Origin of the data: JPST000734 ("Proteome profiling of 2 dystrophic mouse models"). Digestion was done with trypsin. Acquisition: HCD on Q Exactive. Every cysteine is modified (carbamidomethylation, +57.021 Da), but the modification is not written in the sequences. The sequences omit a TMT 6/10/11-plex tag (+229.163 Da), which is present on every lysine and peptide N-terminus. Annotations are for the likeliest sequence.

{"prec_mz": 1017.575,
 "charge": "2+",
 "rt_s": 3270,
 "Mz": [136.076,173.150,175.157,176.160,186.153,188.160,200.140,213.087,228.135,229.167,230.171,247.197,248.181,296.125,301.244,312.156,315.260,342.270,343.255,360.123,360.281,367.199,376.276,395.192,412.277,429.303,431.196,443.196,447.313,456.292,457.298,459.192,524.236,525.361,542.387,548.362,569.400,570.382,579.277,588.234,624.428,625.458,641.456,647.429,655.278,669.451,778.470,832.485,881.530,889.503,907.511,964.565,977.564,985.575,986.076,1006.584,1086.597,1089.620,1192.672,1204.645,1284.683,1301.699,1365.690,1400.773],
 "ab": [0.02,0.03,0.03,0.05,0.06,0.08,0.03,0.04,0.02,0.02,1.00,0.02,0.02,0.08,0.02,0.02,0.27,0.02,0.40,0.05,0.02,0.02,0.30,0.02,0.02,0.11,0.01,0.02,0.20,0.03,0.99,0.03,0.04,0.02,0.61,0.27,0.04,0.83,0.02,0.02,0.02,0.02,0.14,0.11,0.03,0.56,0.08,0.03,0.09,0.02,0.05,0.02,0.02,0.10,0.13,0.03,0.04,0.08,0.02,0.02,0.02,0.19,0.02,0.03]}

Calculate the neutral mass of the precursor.
2033.135 Da, calculated as (m/z − 1.00728) × 2.

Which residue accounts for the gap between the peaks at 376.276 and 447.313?
It works out to 71.037, which fits alanine (A) (residue mass 71.037).

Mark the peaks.
200.140: internal NI-CO, 213.087: internal PD, 228.135: internal NI, 230.171: whole tag, 312.156: internal VPD, 315.260: a1, 343.255: b1, 360.123: internal PDM[Oxidation], 376.276: y1, 429.303: a2, 447.313: y2, 457.298: b2, 459.192: internal VPDM[Oxidation], 542.387: a3, 548.362: y3, 570.382: b3, 588.234: internal PDM[Oxidation]VE, 641.456: a4, 647.429: y4, 669.451: b4, 778.470: y5, 881.530: b6, 889.503: y6-H2O, 907.511: y6, 964.565: b7-CH4SO, 985.575: precursor-CH4SO^2+, 986.076: precursor-CH4SO^2+ M+1, 1006.584: y7, 1089.620: y8-CH4SO, 1192.672: b9-CH4SO, 1204.645: y9-CH4SO, 1301.699: y10-CH4SO, 1365.690: y10, 1400.773: y11-CH4SO

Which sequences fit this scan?
INIVPDM[Oxidation]VEMVTAK (confidence 0.99)

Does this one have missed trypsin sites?
No missed sites.

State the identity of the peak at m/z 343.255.
The ion at m/z 343.255 is b1, corresponding to the first residue (I), charge 1+.

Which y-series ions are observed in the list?
y1, y2, y3, y4, y5, y6, y7 and y10.